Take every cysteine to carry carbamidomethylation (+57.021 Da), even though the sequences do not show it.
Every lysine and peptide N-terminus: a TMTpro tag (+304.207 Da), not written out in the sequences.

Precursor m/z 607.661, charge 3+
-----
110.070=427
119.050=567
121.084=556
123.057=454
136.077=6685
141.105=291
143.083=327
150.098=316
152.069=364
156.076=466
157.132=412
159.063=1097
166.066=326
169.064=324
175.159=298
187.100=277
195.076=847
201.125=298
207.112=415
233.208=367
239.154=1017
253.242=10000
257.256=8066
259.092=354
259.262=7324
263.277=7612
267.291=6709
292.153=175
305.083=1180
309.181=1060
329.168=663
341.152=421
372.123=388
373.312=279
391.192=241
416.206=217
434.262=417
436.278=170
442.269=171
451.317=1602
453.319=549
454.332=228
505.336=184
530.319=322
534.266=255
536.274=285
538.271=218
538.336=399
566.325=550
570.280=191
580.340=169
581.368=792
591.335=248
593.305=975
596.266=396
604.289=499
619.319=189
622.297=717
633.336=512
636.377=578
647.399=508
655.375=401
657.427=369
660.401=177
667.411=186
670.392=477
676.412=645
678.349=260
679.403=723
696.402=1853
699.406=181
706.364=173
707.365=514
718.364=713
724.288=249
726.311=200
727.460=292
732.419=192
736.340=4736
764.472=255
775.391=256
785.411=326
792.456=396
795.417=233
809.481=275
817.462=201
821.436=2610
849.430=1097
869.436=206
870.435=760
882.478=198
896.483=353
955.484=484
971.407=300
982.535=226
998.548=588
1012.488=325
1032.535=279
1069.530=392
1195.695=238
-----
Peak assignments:
451.317: y1 +K
696.402: y3 +NM
809.481: y4 +I
622.297: b3 +DDS
736.340: b4 +N
849.430: b5 +L
1012.488: b6 +Y
792.456: y4-NH3
604.289: b3-H2O
136.077: immonium Y
Rank 1: DDSNLYINMK 0.99
Modified residues: only the fixed ones; Formula: C67[13C]14H131N15[15N]4O25S; Explained intensity: 19%; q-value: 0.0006

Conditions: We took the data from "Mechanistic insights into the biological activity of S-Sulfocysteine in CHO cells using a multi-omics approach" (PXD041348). The material is from Cricetulus griseus. Proteolysis was carried out with trypsin. For these measurements the instrument was timsTOF Pro.